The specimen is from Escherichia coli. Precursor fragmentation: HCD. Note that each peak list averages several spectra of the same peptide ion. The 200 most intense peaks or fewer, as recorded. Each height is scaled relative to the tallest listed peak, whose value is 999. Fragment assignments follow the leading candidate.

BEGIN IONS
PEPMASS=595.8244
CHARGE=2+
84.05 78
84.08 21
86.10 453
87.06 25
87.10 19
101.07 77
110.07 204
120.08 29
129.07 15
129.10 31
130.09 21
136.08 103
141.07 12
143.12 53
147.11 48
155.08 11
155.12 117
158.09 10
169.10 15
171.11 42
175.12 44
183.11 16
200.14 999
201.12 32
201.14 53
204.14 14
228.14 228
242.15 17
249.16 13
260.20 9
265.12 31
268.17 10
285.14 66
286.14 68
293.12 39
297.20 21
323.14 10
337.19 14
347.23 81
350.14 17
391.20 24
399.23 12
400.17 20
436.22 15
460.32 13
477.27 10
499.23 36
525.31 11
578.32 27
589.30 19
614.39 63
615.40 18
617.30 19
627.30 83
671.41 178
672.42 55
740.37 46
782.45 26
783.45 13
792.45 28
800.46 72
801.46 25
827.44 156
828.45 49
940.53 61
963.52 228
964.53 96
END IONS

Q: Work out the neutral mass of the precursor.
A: The m/z less the proton mass (1.00728), all multiplied by 2, is 1189.634 Da.

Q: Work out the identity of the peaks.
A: y1 at 147.11, y2 at 260.20, y3 at 347.23, y4 at 460.32, y6 at 614.39, y7 at 671.41, y8 at 800.46, y9 at 963.52, b2 at 228.14, b3 at 391.20, y1-H2O at 129.10, y1-NH3 at 130.09, y8-H2O at 782.45, a1 at 87.06, a2 at 200.14, int. GI-CO at 143.12, int. GP at 155.08, int. GI at 171.11, int. IS-H2O at 183.11, int. IS at 201.12, int. YE-CO at 265.12, int. PGI at 268.17, int. YE at 293.12, int. YEG at 350.14, immonium E-H2O at 84.05, immonium K-NH3 at 84.08, immonium L/I at 86.10, immonium Y at 136.08, immonium L/I M+1 at 87.10, a2 M+1 at 201.14, y6 M+1 at 615.40, y7 M+1 at 672.42, y8-H2O M+1 at 783.45, y8 M+1 at 801.46, y9 M+1 at 964.53

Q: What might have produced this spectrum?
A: (+57.02)-GIYEGPGISIK
Reliability: very high, 99%